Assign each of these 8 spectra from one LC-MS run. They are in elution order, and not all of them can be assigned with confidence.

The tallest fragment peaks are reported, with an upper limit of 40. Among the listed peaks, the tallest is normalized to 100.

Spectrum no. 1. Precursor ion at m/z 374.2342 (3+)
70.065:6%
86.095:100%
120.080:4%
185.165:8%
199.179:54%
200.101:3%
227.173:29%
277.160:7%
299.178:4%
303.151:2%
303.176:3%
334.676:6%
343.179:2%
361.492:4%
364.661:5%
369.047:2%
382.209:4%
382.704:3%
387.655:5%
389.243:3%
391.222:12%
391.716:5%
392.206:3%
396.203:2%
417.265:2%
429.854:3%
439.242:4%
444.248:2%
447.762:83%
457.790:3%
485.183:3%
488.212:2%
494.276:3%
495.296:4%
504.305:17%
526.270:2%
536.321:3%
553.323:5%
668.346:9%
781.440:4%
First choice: LILLGRNHGK
ID confidence: 0.80
Runners-up: something unlisted - 0.20
Ions assigned:
86.095,imm(L/I)
447.762,y8++
199.179,a2+
227.173,b2+
504.305,y9++
391.222,y7++
668.346,y6+
334.676,y6++
781.440,y7+
439.242,y8-NH3++
382.704,y7-NH3++

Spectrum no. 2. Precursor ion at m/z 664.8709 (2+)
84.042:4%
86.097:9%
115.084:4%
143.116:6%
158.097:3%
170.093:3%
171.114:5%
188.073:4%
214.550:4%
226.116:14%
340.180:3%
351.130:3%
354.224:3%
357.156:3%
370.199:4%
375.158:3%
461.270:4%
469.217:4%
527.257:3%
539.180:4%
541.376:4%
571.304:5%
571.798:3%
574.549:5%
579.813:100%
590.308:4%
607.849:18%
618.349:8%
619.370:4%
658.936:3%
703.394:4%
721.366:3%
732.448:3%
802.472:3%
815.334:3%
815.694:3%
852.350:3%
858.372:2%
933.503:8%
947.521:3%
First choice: GLPQMVIESINK
ID confidence: 0.99
Chemical formula: C58H101N15O18S; Backbone bonds with an ion: 6 of 11; Protein: Actin-related protein 4 (L484_003016, W9R529); Residues the ladder does not order: G1-L2, P3-Q4, S9-K12
Ions assigned:
579.813,y10++
226.116,int PQ
86.097,imm(L/I)
933.503,y8+
143.116,a2+
571.304,y10-NH3++
171.114,b2+
703.394,y6+
461.270,y4+
590.308,y5+
357.156,int PQM
802.472,y7+
527.257,b5+

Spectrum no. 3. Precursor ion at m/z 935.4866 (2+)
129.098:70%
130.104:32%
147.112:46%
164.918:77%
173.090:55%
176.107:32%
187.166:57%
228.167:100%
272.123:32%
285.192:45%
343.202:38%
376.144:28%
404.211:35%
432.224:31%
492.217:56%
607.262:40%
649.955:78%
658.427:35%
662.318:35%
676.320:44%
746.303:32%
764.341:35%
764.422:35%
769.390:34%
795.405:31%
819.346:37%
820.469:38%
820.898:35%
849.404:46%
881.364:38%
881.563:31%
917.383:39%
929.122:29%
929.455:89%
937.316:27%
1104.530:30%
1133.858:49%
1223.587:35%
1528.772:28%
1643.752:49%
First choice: VKDPYGYVWLIC[Carbamidomethyl]SAAK
ID confidence: 0.60
Runners-up: something unlisted - 0.40
Ions assigned:
228.167,b2+
147.112,y1+
343.202,b3+

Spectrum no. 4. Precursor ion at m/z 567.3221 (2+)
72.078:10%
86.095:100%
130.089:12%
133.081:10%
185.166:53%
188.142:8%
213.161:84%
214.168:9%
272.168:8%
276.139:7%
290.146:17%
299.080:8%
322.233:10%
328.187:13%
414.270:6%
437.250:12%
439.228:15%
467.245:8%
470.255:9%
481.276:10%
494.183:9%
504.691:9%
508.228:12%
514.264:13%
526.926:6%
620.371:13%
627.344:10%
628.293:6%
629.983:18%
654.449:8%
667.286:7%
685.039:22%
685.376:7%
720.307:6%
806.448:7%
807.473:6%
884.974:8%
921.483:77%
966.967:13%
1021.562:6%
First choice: IVDWLAAAFK
ID confidence: 0.90
Chemical formula: C56H84N12O13; Backbone bonds with an ion: 4 of 9; Residues the ladder does not order: I1-V2, A6-K10
Ions assigned:
86.095,imm(L/I)
213.161,b2+
921.483,y8+
185.166,a2+
290.146,int AAF
514.264,b4+
328.187,b3+
620.371,y6+
130.089,y1-NH3+
627.344,b5+
72.078,imm(V)
806.448,y7+

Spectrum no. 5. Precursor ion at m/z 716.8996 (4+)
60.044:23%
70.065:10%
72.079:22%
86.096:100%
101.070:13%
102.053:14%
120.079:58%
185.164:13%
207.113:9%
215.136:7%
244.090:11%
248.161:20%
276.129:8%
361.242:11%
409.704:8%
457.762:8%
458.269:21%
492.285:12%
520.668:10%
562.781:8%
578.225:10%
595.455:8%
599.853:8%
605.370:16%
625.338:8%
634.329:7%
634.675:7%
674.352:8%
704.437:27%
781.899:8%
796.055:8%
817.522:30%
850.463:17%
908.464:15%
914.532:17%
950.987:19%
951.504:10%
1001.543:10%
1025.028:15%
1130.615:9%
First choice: VLKDTTTLEENKVVENSFIVIMITK
ID confidence: 0.90
Chemical formula: C128H218N30O41S; Backbone bonds with an ion: 10 of 24; Protein: Ubiquitin receptor RAD23 (L484_008644, W9SB85); Residues the ladder does not order: V1-E9, N11-E15, N16-S17, T24-K25
Ions assigned:
86.096,imm(L/I)
120.079,imm(F)
817.522,y7+
704.437,y6+
60.044,imm(S)
72.079,imm(V)
248.161,y2+
950.987,b17++
850.463,b15++
605.370,y5+
185.164,a2+
492.285,y4+
361.242,y3+
1001.543,b9+
1130.615,b10+
634.329,b17+++

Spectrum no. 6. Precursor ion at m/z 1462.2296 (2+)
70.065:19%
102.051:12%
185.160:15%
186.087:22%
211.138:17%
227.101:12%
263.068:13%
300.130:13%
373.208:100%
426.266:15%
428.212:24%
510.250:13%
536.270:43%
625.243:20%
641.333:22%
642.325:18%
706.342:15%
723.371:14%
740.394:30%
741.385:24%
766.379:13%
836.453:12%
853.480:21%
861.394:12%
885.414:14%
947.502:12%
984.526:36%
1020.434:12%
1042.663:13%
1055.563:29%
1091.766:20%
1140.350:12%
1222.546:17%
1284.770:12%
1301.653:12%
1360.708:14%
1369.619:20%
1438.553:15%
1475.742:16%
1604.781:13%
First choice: VIENANVIMATYEDPLLGDVMVYPEK
ID confidence: 0.90
Chemical formula: C131H207N29O42S2; Backbone bonds with an ion: 11 of 25; Protein: Elongation factor 2 (L484_016271, W9R0F3); Residues the ladder does not order: V1-N6, T11-Y12, P15-V20, M21-V22, P24-K26
Ions assigned:
373.208,y3+
536.270,y4+
984.526,b9+
740.394,b7+
1055.563,b10+
428.212,int IENA
641.333,b6+
186.087,int NA
853.480,b8+
70.065,imm(P)
1475.742,y13+
723.371,b7-NH3+
1360.708,y12+
1604.781,y14+
766.379,y6+
300.130,int NAN
510.250,b5-NH3+
227.101,int PE
1301.653,b12-H2O+
836.453,b8-NH3+

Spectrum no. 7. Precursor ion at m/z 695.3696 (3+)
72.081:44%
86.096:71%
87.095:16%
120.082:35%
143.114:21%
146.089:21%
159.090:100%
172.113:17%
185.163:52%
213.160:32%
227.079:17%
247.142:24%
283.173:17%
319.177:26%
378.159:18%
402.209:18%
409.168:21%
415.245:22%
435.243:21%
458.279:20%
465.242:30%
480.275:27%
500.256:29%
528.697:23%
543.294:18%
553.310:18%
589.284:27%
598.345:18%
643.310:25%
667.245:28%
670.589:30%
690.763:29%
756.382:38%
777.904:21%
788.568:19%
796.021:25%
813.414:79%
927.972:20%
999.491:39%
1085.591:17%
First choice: IVMIGTLTGAQWGLYDAFK
ID confidence: 0.90
Chemical formula: C98H150N22O26S; Backbone bonds with an ion: 5 of 18; Protein: Phosphate carrier protein (L484_008699, W9R8T3); Residues the ladder does not order: I1-V2, M3-Q11, Y15-K19
Ions assigned:
159.090,imm(W)
813.414,y7+
86.096,imm(L/I)
185.163,a2+
72.081,imm(V)
999.491,y8+
756.382,y6+
120.082,imm(F)
213.160,b2+
500.256,y8++
643.310,y5+
927.972,y17-NH3++
1085.591,b11+

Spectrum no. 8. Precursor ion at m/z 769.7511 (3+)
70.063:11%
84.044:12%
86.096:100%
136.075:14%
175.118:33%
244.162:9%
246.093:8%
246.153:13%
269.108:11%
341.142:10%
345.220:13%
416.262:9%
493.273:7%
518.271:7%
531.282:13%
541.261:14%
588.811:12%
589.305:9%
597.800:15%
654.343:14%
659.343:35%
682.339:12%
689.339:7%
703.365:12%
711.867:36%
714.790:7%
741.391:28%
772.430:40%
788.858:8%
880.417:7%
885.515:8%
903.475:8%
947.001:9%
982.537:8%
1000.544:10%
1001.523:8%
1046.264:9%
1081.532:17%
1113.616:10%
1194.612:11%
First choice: LIEHFTPDQLLDILQDAVAR
ID confidence: 0.99
Chemical formula: C104H167N27O32; Backbone bonds with an ion: 13 of 19; Protein: Heterogeneous nuclear ribonucleoprotein A0 (L484_018684, W9RZ48); Residues the ladder does not order: L1-H4, F5-T6, P7-Q9
Ions assigned:
86.096,imm(L/I)
772.430,y7+
711.867,b12++
659.343,y6+
175.118,y1+
741.391,b6+
1081.532,b9+
597.800,b10++
654.343,b11++
541.261,b9++
246.153,y2+
345.220,y3+
531.282,y5+
703.365,b12-NH3++
84.044,imm(E-H2O)
682.339,int PDQLLD
588.811,b10-H2O++
1194.612,b10+
70.063,imm(P)
1113.616,y10+
341.142,int PDQ
1000.544,y9+
589.305,b10-NH3++
416.262,y4+
885.515,y8+
982.537,y9-H2O+
493.273,b4+

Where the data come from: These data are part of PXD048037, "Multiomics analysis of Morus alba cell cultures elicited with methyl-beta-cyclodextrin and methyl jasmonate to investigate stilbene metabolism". organism=Morus alba. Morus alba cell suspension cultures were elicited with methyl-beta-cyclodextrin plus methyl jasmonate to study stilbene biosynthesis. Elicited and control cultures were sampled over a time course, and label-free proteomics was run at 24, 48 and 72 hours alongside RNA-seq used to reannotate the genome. Sample details: material: suspension culture cells; extract: total protein, phenol extraction, tryptic digest; time: 72 h. Enzymatic digestion was performed using trypsin. Spectra from 6550 iFunnel Q-TOF LC/MS, fragmentation method CID.